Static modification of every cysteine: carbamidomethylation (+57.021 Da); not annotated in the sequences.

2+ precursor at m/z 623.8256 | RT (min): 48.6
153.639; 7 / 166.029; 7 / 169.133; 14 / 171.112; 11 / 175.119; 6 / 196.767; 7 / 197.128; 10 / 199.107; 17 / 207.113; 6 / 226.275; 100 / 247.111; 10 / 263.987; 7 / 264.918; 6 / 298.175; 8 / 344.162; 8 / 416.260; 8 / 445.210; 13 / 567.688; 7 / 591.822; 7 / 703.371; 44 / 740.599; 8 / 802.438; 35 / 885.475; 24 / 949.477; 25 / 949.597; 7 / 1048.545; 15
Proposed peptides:
1. TPVM[Oxidation]VATDVAAR (firm)
Elemental formula: C52H91N15O18S
Precursor error: -1.7 ppm
Matched intensity: 61%
Backbone bonds with an ion: 6 of 11
Protein match: RNA helicase (CHLRE_10g427700v5, A0A2K3D9L7)
Position in protein: 465-476
Neutral mass: 1245.637 Da
Residues whose order the peaks leave open: T1-P2, A6-D8, V9-A11
Annotated peaks: 169.133 -> internal-PV-CO | 171.112 -> a2 | 175.119 -> y1 | 197.128 -> internal-PV | 199.107 -> b2 | 247.111 -> internal-VM[Oxidation] | 298.175 -> b3 | 344.162 -> internal-PVM[Oxidation] | 416.260 -> y4 | 445.210 -> b4 | 591.822 -> precursor-CH4SO++ | 703.371 -> y7 | 802.438 -> y8 | 885.475 -> y9-CH4SO | 949.477 -> y9 | 1048.545 -> y10

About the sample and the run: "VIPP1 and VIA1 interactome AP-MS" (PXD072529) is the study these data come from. The study's record names Synechocystis sp. PCC 6803 and Chlamydomonas reinhardtii. Recorded for this sample: extract: co-immunoprecipitation eluate, in-gel trypsin digest. The digestion used trypsin. MS2 fragmentation method: HCD.